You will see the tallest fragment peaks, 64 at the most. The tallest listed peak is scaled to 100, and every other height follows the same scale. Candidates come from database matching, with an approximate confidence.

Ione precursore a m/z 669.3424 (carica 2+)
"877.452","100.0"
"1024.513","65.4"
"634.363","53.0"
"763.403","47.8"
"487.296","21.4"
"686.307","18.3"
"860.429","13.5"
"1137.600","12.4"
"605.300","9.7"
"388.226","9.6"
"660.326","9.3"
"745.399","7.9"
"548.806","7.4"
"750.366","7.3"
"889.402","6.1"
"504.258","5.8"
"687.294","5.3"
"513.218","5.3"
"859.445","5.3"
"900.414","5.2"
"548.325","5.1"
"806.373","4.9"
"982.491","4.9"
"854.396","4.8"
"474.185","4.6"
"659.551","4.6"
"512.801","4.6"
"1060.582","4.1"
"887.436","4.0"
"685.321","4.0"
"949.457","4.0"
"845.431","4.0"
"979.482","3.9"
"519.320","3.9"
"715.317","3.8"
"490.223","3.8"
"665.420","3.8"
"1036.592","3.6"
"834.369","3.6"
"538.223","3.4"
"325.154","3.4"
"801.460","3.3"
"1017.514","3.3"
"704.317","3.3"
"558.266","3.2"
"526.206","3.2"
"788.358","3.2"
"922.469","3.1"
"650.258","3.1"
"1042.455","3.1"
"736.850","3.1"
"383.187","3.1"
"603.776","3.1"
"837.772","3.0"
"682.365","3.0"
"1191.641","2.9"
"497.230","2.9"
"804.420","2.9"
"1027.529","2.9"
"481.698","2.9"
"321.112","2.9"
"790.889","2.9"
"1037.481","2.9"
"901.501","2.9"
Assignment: EALFNEFVAAAR
How sure: confident
Mods: none; Molecular formula: C61H92N16O18; Calculated monoisotopic mass: 1336.6776 Da; Precursor mass error: -5.5 ppm; Matched intensity: 67%; Backbone bonds with an ion: 7 of 11; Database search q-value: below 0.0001; From protein: Transcription elongation regulator 1 (TCERG1, O14776); Taxon: Homo sapiens; Neutral mass: 1336.670 Da; Stretches of unproven order: E1-A2, A9-R12
Marked peaks:
388.226  y4
487.296  y5
634.363  y6
763.403  y7
877.452  y8
1024.513  y9
1137.600  y10
704.317  b6
745.399  y7-H2O
859.445  y8-H2O
860.429  y8-NH3
686.307  b6-H2O
687.294  b6-NH3
834.369  b7-NH3
660.326  parent-H2O++
490.223  internal-NEFV
538.223  internal-FNEF

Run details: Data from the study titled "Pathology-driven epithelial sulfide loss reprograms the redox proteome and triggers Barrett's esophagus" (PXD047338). Sample organism: Homo sapiens. Conditions of this sample: material: esophageal biopsy. Proteolysis: trypsin. Note that the instrument was timsTOF Pro 2.